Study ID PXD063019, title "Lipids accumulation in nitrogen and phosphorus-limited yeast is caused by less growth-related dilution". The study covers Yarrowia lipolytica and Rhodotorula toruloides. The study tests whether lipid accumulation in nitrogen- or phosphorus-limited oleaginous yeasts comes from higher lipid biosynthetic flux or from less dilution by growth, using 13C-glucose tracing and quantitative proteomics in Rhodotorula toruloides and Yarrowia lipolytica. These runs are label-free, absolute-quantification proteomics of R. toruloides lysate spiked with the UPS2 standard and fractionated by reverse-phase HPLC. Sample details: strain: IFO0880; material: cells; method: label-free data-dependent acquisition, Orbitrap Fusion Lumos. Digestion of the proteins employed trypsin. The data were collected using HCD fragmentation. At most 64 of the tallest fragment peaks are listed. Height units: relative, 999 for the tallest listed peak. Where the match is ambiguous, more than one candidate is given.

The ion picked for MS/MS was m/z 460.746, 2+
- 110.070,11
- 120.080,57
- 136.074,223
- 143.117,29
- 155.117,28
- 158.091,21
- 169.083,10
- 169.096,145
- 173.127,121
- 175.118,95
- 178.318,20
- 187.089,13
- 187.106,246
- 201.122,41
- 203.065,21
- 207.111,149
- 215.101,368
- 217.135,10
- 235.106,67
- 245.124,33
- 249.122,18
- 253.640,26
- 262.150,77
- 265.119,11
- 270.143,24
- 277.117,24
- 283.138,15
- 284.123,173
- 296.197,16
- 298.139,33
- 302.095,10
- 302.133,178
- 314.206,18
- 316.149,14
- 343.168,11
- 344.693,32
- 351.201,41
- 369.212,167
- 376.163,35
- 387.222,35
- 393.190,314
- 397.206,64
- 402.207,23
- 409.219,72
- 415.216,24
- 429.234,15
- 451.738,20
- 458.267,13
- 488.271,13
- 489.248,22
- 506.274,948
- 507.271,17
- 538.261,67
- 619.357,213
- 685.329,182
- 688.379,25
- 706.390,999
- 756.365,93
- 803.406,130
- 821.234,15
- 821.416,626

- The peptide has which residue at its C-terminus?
  R, that is, arginine.

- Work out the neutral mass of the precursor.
  (m/z − 1.00728) × 2 = 919.477 Da.

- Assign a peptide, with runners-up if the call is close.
  VDSIIMSR
Est. probability: 99%

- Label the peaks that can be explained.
  y1-NH3 (158.091), internal SI-CO (173.127), y1 (175.118), a2 (187.106), internal SI (201.122), internal DS (203.065), b2 (215.101), y2-NH3 (245.124), y4^2 (253.640), y2 (262.150), b3-H2O (284.123), internal SII-H2O (296.197), internal DSI-H2O (298.139), b3 (302.133), internal SII (314.206), internal DSI (316.149), y6-H2O^2 (344.693), y3-NH3 (376.163), a4 (387.222), y3 (393.190), b4-H2O (397.206), y7-H2O^2 (402.207), b4 (415.216), internal DSII (429.234), prec-H2O^2 (451.738), y4-NH3 (489.248), y4 (506.274), y5 (619.357), y6-H2O (688.379), y6 (706.390), y7-H2O (803.406), y7 (821.416)